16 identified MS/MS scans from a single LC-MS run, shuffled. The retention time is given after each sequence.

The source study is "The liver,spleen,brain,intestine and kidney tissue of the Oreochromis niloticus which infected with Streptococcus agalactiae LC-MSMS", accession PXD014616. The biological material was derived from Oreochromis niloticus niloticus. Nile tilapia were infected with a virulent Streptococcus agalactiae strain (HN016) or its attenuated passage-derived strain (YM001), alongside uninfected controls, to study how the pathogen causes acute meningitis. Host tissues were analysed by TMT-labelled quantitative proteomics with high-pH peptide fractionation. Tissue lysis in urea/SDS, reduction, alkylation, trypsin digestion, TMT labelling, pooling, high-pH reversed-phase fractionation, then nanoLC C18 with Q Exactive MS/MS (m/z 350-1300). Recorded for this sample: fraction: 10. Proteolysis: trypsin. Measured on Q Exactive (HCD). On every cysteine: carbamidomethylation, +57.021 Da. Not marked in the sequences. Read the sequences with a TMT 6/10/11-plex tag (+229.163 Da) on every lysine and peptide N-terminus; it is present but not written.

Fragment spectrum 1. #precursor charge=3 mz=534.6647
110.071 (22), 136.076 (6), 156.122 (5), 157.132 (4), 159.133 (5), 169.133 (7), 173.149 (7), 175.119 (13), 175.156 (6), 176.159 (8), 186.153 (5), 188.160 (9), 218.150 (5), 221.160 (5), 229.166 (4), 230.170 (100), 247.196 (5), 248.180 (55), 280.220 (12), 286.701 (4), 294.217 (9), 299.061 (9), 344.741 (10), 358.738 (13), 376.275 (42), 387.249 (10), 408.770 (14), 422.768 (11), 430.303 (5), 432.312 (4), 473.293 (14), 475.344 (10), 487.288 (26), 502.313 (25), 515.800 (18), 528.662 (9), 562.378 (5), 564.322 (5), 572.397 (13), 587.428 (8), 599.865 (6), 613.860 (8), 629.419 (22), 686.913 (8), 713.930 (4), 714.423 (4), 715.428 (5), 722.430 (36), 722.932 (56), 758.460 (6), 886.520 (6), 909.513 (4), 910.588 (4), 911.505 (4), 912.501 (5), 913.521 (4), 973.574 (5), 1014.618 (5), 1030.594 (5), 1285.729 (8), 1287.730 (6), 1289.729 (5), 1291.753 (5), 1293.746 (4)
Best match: KEGAEGPVK, 99%
Peak identities:
cleaved tag	230.170
y3^2+	286.701
b1^2+	294.217
b2^2+	358.738
y1	376.275
b3^2+	387.249
b4^2+	422.768
y2	475.344
b5^2+	487.288
b6^2+	515.800
precursor-H2O^3+	528.662
b7^2+	564.322
y3	572.397
b1	587.428
b8^2+	613.860
y4	629.419
y5	758.460
y7	886.520
b5	973.574
b6	1030.594
Eluted at 25.2 min

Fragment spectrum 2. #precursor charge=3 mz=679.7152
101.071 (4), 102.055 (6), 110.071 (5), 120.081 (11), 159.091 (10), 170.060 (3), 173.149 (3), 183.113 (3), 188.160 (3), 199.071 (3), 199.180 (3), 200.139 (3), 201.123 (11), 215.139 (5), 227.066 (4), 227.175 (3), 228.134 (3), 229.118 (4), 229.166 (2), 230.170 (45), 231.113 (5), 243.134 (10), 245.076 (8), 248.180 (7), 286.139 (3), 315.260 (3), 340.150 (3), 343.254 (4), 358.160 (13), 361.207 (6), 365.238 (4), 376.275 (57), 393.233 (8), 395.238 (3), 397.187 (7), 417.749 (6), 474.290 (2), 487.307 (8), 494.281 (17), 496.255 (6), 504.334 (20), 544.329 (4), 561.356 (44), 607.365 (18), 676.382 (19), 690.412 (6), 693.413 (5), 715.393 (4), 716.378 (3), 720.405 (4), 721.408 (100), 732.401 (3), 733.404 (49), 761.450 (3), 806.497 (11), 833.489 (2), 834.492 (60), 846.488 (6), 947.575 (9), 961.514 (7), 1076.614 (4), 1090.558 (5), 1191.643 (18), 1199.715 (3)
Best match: YTLNILEDLGDGQK, 99%
Peak identities:
imm. Q	101.071
imm. E	102.055
internal IL-CO	199.180
internal LN-CO	200.139
internal DL-CO	201.123
internal TL	215.139
internal ED-H2O	227.066
internal IL	227.175
internal LN	228.134
internal DL	229.118
cleaved tag	230.170
internal LE	243.134
internal ED	245.076
internal DLG	286.139
internal LED-H2O	340.150
internal LED	358.160
a1	365.238
y1	376.275
b1	393.233
y2-NH3	487.307
b2	494.281
y2	504.334
y3-NH3	544.329
y3	561.356
b3	607.365
y4	676.382
a4	693.413
y5-H2O	715.393
y5-NH3	716.378
b4	721.408
y5	733.404
a5	806.497
b5	834.492
y6	846.488
b6	947.575
y7	961.514
b7	1076.614
y8	1090.558
b8	1191.643
Eluted at 85.8 min

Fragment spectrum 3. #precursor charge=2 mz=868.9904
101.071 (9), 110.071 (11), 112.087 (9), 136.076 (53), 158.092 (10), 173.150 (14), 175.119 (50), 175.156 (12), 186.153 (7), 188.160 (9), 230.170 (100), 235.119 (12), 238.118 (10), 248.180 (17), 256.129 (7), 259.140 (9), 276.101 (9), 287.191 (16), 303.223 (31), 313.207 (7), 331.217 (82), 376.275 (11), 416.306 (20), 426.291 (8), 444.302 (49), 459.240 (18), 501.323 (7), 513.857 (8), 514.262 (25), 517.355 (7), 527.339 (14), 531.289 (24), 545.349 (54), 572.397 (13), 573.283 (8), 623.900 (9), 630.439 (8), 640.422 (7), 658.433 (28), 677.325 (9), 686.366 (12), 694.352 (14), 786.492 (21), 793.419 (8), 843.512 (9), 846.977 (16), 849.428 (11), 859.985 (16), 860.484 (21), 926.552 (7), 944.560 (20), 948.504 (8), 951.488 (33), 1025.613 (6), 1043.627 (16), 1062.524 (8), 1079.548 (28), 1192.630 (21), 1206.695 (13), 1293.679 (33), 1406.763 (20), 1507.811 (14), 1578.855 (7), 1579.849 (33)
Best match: TITIQGTVYPSATR, 99%
Peak identities:
imm. Q	101.071
imm. R-NH3	112.087
imm. Y	136.076
y1-NH3	158.092
y1	175.119
cleaved tag	230.170
internal PSA-H2O	238.118
internal PSA	256.129
y2-NH3	259.140
a1	303.223
b1	331.217
a2	416.306
b2-H2O	426.291
b2	444.302
y5-NH3	514.262
a3	517.355
b3-H2O	527.339
y5	531.289
b3	545.349
a4	630.439
b4-H2O	640.422
b4	658.433
y6-NH3	677.325
y6	694.352
b5	786.492
y7	793.419
b6	843.512
precursor-H2O^2+	859.985
precursor-NH3^2+	860.484
b7-H2O	926.552
b7	944.560
y9	951.488
b8-H2O	1025.613
b8	1043.627
y10-NH3	1062.524
y10	1079.548
y11	1192.630
b9	1206.695
y12	1293.679
y13	1406.763
Eluted at 52.7 min

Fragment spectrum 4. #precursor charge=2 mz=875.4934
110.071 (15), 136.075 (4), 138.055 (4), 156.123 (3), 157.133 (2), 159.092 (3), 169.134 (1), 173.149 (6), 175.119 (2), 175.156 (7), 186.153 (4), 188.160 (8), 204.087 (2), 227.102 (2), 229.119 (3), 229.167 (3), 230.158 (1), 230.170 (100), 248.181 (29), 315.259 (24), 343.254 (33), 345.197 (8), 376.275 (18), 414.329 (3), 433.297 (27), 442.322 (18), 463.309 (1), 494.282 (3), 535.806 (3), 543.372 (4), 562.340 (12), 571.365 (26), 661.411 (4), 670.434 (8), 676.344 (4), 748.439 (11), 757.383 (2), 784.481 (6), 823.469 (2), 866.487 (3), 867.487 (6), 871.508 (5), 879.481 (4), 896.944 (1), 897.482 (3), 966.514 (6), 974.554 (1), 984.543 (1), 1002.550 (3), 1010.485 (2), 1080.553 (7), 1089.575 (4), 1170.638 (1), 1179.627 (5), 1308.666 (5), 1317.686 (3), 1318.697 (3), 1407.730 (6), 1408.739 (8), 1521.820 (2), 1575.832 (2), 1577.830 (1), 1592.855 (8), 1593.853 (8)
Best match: IVEVNSMSVEGK, 99%
Peak identities:
internal VE	229.119
cleaved tag	230.170
a1	315.259
b1	343.254
y1	376.275
a2	414.329
y2	433.297
b2	442.322
a3	543.372
y3	562.340
b3	571.365
y4	661.411
b4	670.434
y5	748.439
b5	784.481
precursor-H2O^2+	866.487
b6	871.508
y6	879.481
y7	966.514
a7	974.554
b7-H2O	984.543
b7	1002.550
y8	1080.553
b8	1089.575
b9-H2O	1170.638
y9	1179.627
y10	1308.666
b10	1317.686
b10 iso1	1318.697
y11	1407.730
y11 iso1	1408.739
Eluted at 57.5 min

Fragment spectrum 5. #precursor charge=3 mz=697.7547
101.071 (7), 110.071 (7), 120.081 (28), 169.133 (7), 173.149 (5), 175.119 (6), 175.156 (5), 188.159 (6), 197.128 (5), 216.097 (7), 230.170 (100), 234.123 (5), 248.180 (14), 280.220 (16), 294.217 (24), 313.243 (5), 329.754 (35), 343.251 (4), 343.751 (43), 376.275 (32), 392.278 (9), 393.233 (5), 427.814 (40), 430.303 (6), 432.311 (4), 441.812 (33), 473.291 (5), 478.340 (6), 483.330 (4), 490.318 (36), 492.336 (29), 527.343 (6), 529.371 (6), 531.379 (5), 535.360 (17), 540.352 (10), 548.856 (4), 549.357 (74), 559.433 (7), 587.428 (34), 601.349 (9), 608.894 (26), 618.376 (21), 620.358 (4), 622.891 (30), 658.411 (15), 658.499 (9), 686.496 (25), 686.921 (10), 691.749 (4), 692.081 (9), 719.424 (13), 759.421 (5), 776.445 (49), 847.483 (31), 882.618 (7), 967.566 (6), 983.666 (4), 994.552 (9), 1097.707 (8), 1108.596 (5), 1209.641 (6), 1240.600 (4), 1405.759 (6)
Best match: KVPVTNFAGTQNK, 99%
Peak identities:
imm. Q	101.071
imm. F	120.081
internal VP-CO	169.133
internal VP	197.128
internal TN	216.097
cleaved tag	230.170
b1^2+	294.217
b2^2+	343.751
y1	376.275
b3^2+	392.278
b4^2+	441.812
y2-NH3	473.291
b5-H2O^2+	483.330
y2	490.318
b5^2+	492.336
b6-H2O^2+	540.352
b6^2+	549.357
a1	559.433
b1	587.428
y3-NH3	601.349
y3	618.376
b7^2+	622.891
b8^2+	658.411
a2	658.499
b2	686.496
b9^2+	686.921
precursor-H2O^3+	691.749
precursor-NH3^3+	692.081
y4	719.424
y5-NH3	759.421
y5	776.445
y6	847.483
b4	882.618
b5	983.666
y7	994.552
b6	1097.707
y8	1108.596
y9	1209.641
y11	1405.759
Eluted at 43.1 min

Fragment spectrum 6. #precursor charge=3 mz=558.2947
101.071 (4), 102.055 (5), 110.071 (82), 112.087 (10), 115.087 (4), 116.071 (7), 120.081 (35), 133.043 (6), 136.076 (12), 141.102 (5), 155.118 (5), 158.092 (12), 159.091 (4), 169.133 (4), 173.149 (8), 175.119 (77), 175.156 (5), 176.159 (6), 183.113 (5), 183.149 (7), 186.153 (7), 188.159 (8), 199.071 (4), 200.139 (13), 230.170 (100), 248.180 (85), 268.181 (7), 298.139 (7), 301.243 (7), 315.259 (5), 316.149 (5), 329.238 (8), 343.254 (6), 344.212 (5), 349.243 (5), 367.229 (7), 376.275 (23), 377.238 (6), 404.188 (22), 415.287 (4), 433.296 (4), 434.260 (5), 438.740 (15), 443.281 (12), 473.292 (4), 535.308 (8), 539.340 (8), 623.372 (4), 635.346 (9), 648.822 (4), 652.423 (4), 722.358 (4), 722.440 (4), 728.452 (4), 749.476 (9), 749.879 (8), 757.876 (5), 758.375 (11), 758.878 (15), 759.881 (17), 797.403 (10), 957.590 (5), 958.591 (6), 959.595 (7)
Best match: FGTFDKDNDR, 99%
Peak identities:
imm. R-NH3	112.087
imm. F	120.081
y1-NH3	158.092
y1	175.119
cleaved tag	230.170
a1	349.243
b1	377.238
y3	404.188
b2	434.260
y5^2+	438.740
b3	535.308
b7^2+	635.346
y9^2+	648.822
b9^2+	749.879
b5	797.403
Eluted at 44.0 min

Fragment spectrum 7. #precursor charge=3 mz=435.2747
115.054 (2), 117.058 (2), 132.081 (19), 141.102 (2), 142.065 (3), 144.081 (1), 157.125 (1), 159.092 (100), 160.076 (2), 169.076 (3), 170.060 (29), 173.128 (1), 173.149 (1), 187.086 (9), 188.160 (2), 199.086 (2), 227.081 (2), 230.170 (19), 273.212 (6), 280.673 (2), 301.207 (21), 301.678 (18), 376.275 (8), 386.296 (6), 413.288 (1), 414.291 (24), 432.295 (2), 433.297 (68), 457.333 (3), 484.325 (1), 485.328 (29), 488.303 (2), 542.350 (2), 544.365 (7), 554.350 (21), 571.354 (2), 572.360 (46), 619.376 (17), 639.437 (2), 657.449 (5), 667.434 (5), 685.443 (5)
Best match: AIASLWGK, 99%
Peak identities:
imm. W	159.092
cleaved tag	230.170
a1	273.212
b1	301.207
y3-NH3^2+	301.678
y1	376.275
a2	386.296
b2	414.291
y2	433.297
a3	457.333
b3	485.328
a4	544.365
b4-H2O	554.350
b4	572.360
y3	619.376
a5	657.449
b5-H2O	667.434
b5	685.443
Eluted at 67.2 min

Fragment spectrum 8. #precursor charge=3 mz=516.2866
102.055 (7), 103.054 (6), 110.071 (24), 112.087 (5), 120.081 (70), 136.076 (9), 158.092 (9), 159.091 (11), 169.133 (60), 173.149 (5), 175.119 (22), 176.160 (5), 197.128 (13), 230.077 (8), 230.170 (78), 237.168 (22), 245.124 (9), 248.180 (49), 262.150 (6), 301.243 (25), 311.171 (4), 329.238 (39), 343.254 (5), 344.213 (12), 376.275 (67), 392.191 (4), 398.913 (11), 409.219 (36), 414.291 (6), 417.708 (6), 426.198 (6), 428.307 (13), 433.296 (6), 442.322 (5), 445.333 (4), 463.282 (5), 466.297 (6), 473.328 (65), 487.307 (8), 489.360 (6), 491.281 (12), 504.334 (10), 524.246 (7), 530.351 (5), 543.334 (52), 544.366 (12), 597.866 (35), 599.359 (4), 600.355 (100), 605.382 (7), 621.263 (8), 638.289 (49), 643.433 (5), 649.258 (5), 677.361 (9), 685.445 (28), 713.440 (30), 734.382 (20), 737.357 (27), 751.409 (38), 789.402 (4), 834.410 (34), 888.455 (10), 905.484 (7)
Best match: VVDGLPVNDFSR, 99%
Peak identities:
imm. R-NH3	112.087
imm. F	120.081
y1-NH3	158.092
internal PV-CO	169.133
y1	175.119
internal PV	197.128
internal ND	230.077
cleaved tag	230.170
y2-NH3	245.124
y2	262.150
a1	301.243
internal PVN	311.171
b1	329.238
y3-NH3	392.191
y3	409.219
y7^2+	417.708
internal PVND	426.198
b2	428.307
y4	524.246
b3	543.334
b4	600.355
y5-NH3	621.263
y5	638.289
a5	685.445
b5	713.440
y6	737.357
y7	834.410
Eluted at 62.8 min

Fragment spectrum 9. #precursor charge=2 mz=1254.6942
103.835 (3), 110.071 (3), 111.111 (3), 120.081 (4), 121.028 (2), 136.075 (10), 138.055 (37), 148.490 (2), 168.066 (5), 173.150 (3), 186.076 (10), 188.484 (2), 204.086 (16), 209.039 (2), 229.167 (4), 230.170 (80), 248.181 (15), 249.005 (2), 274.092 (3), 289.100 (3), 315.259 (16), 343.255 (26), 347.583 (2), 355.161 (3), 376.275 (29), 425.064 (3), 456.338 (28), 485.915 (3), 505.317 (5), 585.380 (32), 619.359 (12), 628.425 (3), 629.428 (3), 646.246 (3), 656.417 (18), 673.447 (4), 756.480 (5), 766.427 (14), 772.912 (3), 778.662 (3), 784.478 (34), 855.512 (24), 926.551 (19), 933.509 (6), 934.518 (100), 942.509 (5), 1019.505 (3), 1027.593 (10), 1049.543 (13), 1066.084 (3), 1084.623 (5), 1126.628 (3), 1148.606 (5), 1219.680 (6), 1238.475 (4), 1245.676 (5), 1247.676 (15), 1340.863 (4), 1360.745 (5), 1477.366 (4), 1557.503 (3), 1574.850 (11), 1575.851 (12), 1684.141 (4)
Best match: LLEAQAATGYIVDPAFNEK, 99%
Peak identities:
imm. F	120.081
imm. Y	136.075
cleaved tag	230.170
a1	315.259
b1	343.255
y1	376.275
b2	456.338
y2	505.317
b3	585.380
y3	619.359
a4	628.425
b4	656.417
a5	756.480
y4	766.427
b5	784.478
b6	855.512
b7	926.551
y6	934.518
b8	1027.593
y7	1049.543
b9	1084.623
y8	1148.606
a10	1219.680
precursor-H2O^2+	1245.676
b10	1247.676
b13	1574.850
b13 iso1	1575.851
Eluted at 81.9 min

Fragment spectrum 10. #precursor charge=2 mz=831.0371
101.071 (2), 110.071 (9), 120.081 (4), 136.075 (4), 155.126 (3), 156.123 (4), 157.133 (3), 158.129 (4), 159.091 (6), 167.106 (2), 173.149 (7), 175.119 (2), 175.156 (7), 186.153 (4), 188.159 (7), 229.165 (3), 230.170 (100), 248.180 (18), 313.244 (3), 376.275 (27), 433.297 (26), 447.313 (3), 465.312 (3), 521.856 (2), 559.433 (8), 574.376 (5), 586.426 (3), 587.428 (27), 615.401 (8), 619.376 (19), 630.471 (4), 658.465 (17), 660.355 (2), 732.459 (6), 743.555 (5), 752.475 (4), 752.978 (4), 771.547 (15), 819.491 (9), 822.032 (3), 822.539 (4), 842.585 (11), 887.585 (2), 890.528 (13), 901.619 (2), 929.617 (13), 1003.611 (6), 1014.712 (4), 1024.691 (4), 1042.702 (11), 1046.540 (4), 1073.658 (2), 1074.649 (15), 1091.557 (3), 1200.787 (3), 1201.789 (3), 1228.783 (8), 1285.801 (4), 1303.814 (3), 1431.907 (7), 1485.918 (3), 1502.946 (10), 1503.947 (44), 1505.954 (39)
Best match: KAIASLWGK, 99%
Peak identities:
imm. W	159.091
cleaved tag	230.170
y1	376.275
y2	433.297
b5^2+	465.312
b6^2+	521.856
a1	559.433
b1	587.428
y3	619.376
a2	630.471
b2	658.465
y4	732.459
a3	743.555
b3	771.547
y5	819.491
precursor-H2O^2+	822.032
precursor-H2O^2+ iso1	822.539
b4	842.585
y6	890.528
a5	901.619
b5	929.617
y7	1003.611
a6	1014.712
b6-H2O	1024.691
b6	1042.702
y8	1074.649
a7	1200.787
a7 iso1	1201.789
b7	1228.783
b8	1285.801
Eluted at 58.6 min

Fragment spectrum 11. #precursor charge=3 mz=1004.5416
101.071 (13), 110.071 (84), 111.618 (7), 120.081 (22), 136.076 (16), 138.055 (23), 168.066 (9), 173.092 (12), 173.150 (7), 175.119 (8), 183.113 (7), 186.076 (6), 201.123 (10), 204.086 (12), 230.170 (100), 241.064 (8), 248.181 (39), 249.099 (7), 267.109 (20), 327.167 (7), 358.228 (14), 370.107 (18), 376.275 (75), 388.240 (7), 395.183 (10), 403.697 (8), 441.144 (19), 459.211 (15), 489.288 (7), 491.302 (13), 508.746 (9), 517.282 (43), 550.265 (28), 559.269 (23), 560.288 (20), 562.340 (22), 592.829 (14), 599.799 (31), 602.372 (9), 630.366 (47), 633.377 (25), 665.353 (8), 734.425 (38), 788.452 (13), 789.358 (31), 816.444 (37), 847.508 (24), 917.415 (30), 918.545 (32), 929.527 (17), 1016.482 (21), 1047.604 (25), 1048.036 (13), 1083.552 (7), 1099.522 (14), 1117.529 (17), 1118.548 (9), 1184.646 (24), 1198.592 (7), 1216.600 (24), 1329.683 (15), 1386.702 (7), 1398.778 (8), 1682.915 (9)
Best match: QSDNDQVTVIGAGVTLHEALTAADK, 99%
Peak identities:
imm. Q	101.071
imm. H	110.071
internal TA	173.092
internal VT-H2O	183.113
internal VT	201.123
cleaved tag	230.170
internal HE-H2O	249.099
internal HE	267.109
b1	358.228
y1	376.275
y2	491.302
b3	560.288
y3	562.340
y9^2+	592.829
y4	633.377
y5	734.425
b5	789.358
y6	847.508
b6	917.415
y7	918.545
b7	1016.482
b8-H2O	1099.522
b8	1117.529
y9	1184.646
b9-H2O	1198.592
b9	1216.600
b10	1329.683
b11	1386.702
y11	1398.778
y15	1682.915
Eluted at 76.5 min

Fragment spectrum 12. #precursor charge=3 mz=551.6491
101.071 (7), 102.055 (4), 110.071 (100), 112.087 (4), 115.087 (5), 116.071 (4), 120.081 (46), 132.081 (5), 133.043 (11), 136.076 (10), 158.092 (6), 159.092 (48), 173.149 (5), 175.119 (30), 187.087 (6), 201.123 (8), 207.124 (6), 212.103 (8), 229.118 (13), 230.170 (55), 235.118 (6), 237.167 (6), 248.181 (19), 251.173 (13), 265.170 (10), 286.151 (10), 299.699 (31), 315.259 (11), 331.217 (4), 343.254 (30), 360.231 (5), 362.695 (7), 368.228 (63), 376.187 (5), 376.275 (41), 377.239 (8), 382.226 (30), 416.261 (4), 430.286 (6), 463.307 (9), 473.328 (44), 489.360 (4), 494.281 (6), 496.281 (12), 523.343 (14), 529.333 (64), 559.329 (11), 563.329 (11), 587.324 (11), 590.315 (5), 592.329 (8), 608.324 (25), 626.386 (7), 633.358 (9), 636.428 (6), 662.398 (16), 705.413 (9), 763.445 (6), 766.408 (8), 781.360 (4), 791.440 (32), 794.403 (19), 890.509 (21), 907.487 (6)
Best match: IWPHVEVFLQR, 90%
Peak identities:
imm. Q	101.071
imm. E	102.055
imm. H	110.071
imm. R-NH3	112.087
imm. F	120.081
y1-NH3	158.092
imm. W	159.092
y1	175.119
internal VE-CO	201.123
internal PH-CO	207.124
internal VE	229.118
cleaved tag	230.170
internal PH	235.118
y2-NH3	286.151
a1	315.259
b1	343.254
internal VFL	360.231
internal EVF	376.187
b4^2+	382.226
y3	416.261
b6^2+	496.281
b2	529.333
y4	563.329
b3	626.386
y5	662.398
b4	763.445
y6	791.440
y7	890.509
Another precursor seems to contribute: TYNWLLCPK, 3+, precursor 551.65. Ions: y1 376.275, y2 473.328, b2 494.281, b3 608.324, y3 633.358, b4 794.403, b5 907.487
Eluted at 74.9 min

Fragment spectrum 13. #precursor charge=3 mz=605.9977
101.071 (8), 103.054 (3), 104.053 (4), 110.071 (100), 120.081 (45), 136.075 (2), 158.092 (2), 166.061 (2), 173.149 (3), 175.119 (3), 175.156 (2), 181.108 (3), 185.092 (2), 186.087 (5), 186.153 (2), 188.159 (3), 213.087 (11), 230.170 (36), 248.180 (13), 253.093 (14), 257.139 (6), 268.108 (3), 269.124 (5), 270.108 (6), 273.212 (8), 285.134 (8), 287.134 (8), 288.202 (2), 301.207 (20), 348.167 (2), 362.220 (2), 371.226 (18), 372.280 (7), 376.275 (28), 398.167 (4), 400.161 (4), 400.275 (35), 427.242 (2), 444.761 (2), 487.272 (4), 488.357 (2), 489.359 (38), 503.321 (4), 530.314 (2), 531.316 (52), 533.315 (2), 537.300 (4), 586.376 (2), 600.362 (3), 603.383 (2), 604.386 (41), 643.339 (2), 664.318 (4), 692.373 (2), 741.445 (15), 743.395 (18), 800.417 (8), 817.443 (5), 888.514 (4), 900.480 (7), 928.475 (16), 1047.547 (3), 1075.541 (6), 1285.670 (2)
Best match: AVMPDGQFHDLK, 99%
Peak identities:
imm. Q	101.071
imm. M	104.053
imm. H	110.071
imm. F	120.081
internal GQ-CO	158.092
internal PD-CO	185.092
internal GQ	186.087
internal PD	213.087
cleaved tag	230.170
internal HD	253.093
internal FH-CO	257.139
internal PDG	270.108
a1	273.212
internal FH	285.134
b1	301.207
y4-H2O^2+	362.220
y4^2+	371.226
a2	372.280
y1	376.275
internal PDGQ	398.167
internal FHD	400.161
b2	400.275
y5^2+	444.761
y2	489.359
a3	503.321
b3	531.316
y7^2+	537.300
y3-H2O	586.376
y3	604.386
y9^2+	643.339
b10^2+	664.318
y4	741.445
b5	743.395
b6	800.417
y5	888.514
a7	900.480
b7	928.475
a8	1047.547
b8	1075.541
y9	1285.670
Eluted at 50.9 min

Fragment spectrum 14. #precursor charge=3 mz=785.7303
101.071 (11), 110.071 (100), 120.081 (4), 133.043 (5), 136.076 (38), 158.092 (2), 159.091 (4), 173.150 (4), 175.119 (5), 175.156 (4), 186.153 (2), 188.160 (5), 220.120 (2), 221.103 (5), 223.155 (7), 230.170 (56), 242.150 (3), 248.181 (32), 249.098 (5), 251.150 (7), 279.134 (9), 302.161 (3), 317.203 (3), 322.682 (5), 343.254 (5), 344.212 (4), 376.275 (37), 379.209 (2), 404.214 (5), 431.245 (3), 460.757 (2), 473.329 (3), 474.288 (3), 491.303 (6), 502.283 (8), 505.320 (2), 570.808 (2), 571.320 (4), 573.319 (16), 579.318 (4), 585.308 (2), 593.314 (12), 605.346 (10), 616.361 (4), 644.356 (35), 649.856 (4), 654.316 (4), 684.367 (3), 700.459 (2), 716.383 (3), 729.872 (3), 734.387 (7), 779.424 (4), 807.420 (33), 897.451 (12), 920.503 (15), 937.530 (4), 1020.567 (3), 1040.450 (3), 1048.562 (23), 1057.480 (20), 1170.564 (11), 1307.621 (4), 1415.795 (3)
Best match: SNAAAYLQHLCYENDK, 99%
Peak identities:
imm. Q	101.071
imm. H	110.071
imm. C(cam)	133.043
imm. Y	136.076
internal HL-CO	223.155
cleaved tag	230.170
internal LQ	242.150
internal HL	251.150
b1	317.203
y1	376.275
internal LQH	379.209
b2	431.245
a3	474.288
y2	491.303
b3	502.283
b4	573.319
b9^2+	593.314
y3	605.346
a5	616.361
b5	644.356
b10^2+	649.856
y8^2+	654.316
y4-H2O	716.383
b11^2+	729.872
y4	734.387
a6	779.424
b6	807.420
y5	897.451
b7	920.503
a8	1020.567
y6-NH3	1040.450
b8	1048.562
y6	1057.480
y7	1170.564
y8	1307.621
Eluted at 57.6 min

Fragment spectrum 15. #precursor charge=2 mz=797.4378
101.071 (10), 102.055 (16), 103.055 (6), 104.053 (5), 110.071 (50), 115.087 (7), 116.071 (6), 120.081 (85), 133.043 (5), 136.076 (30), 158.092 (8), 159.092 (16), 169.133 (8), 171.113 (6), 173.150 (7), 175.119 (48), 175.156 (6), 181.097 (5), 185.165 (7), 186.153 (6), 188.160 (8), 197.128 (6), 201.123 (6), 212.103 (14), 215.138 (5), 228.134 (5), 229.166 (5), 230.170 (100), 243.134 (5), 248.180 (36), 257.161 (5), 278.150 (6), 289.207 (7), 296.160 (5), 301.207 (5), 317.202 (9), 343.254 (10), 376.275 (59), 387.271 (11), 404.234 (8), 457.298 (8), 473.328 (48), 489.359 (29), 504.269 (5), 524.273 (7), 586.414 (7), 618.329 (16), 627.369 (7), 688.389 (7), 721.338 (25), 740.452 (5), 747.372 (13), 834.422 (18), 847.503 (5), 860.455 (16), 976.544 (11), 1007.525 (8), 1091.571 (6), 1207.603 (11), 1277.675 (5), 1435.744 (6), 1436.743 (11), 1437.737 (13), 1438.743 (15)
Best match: SSVDELFAEIVR, 99%
Peak identities:
imm. E	102.055
imm. F	120.081
y1-NH3	158.092
y1	175.119
cleaved tag	230.170
y2-NH3	257.161
a1	289.207
b1	317.202
y3	387.271
b2	404.234
b4	618.329
b5	747.372
y7	847.503
b6	860.455
y8	976.544
b7	1007.525
y9	1091.571
b9	1207.603
y11	1277.675
Eluted at 87.6 min

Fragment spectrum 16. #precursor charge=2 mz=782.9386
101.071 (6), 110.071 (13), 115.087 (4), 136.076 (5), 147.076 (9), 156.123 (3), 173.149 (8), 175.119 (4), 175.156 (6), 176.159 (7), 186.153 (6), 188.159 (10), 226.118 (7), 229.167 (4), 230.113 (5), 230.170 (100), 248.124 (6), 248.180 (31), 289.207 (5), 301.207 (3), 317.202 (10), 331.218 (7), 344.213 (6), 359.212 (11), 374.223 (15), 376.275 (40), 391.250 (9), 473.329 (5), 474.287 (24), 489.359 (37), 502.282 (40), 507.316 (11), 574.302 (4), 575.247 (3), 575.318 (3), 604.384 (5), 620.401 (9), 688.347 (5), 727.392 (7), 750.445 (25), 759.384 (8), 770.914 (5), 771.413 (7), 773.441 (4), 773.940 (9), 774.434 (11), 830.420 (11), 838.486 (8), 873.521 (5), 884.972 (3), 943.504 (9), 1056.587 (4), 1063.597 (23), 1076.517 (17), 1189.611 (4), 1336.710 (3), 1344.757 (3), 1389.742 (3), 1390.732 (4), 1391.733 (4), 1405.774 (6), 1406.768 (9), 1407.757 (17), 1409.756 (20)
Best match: SGQPQSFDLK, 99%
Peak identities:
imm. Q	101.071
cleaved tag	230.170
a1	289.207
b1	317.202
b2	374.223
y1	376.275
a3	474.287
y2	489.359
b3	502.282
internal PQSFD	575.247
y3	604.384
b5	727.392
precursor-H2O^2+	773.940
precursor-NH3^2+	774.434
y5	838.486
y7	1063.597
b8	1076.517
b9	1189.611
Another precursor seems to contribute: ETNNAAIIMK, 2+, precursor 781.95. Ions: y2 507.316, b3 574.302, y3 620.401, b4 688.347, b5 759.384, b6 830.420, b7 943.504, b8 1056.587
Eluted at 46.9 min